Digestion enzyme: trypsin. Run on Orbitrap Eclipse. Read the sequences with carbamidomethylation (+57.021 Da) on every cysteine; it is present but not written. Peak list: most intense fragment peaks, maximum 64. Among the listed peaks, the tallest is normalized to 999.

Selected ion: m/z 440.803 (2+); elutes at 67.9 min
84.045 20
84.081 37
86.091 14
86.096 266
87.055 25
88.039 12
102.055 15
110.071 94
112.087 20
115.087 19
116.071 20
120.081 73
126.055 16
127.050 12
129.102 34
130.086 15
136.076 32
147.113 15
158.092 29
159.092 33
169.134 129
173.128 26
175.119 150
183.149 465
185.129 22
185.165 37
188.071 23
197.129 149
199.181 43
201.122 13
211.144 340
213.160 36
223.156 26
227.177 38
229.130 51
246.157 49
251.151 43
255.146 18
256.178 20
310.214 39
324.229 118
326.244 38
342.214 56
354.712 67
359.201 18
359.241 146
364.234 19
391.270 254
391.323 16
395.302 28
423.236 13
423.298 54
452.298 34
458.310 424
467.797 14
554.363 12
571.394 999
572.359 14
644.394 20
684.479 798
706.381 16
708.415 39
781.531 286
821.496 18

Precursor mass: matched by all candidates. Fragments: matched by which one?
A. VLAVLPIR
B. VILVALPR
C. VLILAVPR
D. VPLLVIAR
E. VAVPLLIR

Answer: D
Number of matched b and y ions: 4 for A, 5 for B, 5 for C, 11 for D and 3 for E.

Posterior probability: 99%
Ions assigned: 86.10 = immonium L/I, 112.09 = immonium R-17, 158.09 = y1-17, 169.13 = a2, 175.12 = y1, 183.15 = PL-28 internal, 185.13 = IA internal, 185.17 = LV-28 internal, 197.13 = b2, 199.18 = LL-28 internal, 211.14 = PL internal, 213.16 = LV internal, 227.18 = LL internal, 229.13 = y2-17, 246.16 = y2, 310.21 = b3, 324.23 = PLL internal, 326.24 = LLV internal, 342.21 = y3-17, 359.24 = y3, 391.27 = y7(2+), 395.30 = a4, 423.30 = b4, 458.31 = y4, 554.36 = y5-17, 571.39 = y5, 684.48 = y6, 781.53 = y7